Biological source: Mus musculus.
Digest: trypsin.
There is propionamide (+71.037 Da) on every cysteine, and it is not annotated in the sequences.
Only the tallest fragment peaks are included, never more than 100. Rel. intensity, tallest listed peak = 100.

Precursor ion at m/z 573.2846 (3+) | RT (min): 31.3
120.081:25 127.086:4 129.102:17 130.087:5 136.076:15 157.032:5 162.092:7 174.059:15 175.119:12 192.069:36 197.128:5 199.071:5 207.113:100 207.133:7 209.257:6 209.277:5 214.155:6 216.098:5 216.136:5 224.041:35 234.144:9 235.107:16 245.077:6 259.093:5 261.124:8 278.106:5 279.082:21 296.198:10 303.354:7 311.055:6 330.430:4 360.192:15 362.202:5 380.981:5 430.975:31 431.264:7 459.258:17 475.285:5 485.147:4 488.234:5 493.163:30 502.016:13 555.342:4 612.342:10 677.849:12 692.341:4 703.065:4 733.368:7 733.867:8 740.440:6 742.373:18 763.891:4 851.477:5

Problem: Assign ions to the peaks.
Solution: y2 +SK 234.144; y3 +Q 362.202; y4 +L 475.285; y5 +H 612.342; y6 +K 740.440; y11^2+ 677.849; y12^2+ +E 742.373; b2 +SF 235.107; y1-H2O 129.102; y1-NH3 130.087; y2-H2O 216.136; y7-NH3 851.477; y12-H2O^2+ 733.368; a2 207.113; imm. F 120.081; y12-H2O^2+ iso1 733.867

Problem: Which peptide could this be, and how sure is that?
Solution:
* SFEDEEIQKHLQSK, probability 0.99

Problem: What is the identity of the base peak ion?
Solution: The peak at m/z 207.113 is assigned to a2, which represents the first 2 residues (SF), charge 1+, minus CO.